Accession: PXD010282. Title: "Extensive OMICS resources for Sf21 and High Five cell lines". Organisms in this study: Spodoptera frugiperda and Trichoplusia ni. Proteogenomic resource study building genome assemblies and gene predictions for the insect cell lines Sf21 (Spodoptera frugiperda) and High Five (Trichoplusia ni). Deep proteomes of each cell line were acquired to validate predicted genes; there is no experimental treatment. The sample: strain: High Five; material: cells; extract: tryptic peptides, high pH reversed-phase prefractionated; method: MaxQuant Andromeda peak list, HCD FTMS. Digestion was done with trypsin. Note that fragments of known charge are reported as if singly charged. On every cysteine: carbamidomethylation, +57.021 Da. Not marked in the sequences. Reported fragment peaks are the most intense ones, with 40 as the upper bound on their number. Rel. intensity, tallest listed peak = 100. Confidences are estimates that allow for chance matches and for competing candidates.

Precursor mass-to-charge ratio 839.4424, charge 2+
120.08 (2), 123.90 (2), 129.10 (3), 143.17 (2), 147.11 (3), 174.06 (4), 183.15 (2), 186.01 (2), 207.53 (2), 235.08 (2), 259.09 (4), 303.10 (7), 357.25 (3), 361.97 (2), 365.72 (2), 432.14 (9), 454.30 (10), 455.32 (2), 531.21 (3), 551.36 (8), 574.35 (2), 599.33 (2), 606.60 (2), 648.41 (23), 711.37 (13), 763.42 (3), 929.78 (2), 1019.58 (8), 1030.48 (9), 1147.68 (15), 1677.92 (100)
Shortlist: {"(+42.01)-MEEVKEELPPPPIK": 0.99}
Molecular formula: C76H124N16O24S
Monoisotopic mass: 1676.8695 Da
Error: +0.4 ppm
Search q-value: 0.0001
From protein: RNA helicase (LOC113508964, A0A7E5X5F7)
Position in protein: 1-14
Residues the ladder does not order: E6-L8, P12-I13
Annotated peaks: [(648.41, "y6+"), (1147.68, "y10+"), (454.30, "y4+"), (432.14, "b3+"), (1030.48, "b8+"), (1019.58, "y9+"), (551.36, "y5+"), (303.10, "b2+"), (259.09, "internal-EE"), (174.06, "b1+"), (357.25, "y3+"), (129.10, "y1-H2O+"), (531.21, "b4+"), (147.11, "y1+"), (574.35, "y10++")]